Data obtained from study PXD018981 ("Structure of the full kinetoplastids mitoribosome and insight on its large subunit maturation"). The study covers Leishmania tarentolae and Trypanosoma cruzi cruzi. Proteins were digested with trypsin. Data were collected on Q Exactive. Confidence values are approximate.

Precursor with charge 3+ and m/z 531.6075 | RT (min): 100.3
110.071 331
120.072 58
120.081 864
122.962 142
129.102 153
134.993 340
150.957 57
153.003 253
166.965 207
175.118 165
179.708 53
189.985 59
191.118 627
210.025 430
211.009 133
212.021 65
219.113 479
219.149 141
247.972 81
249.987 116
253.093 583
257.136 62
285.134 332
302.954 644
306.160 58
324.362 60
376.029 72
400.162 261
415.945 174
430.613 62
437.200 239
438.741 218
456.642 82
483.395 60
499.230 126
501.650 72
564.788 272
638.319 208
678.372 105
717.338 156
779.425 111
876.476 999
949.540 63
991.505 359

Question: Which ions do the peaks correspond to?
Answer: 175.118 = y1 +R, 306.160 = y2 +M, 437.200 = y3 +M, 678.372 = y5 +LK, 779.425 = y6 +T, 876.476 = y7 +P, 438.741 = y7^2, 991.505 = y8 +D, 564.788 = y9^2 +H, 638.319 = y10^2 +F, 219.113 = b2 +AF, 717.338 = b6, 191.118 = a2, 253.093 = internal-HD, 285.134 = internal-FH, 400.162 = internal-FHD, 499.230 = internal-VFHD, 110.071 = H immonium, 120.081 = F immonium

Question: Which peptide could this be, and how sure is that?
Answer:
* AFVFHDPTLKMMR (prob. 99%)

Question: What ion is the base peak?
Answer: The peak at m/z 876.476 is y7: the last 7 residues (PTLKMMR), charge 1+.

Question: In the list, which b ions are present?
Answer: b2 and b6.

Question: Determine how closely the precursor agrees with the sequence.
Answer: The computed m/z is 531.6074; the error is therefore +0.2 ppm.

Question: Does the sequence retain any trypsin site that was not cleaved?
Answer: 1: after K10.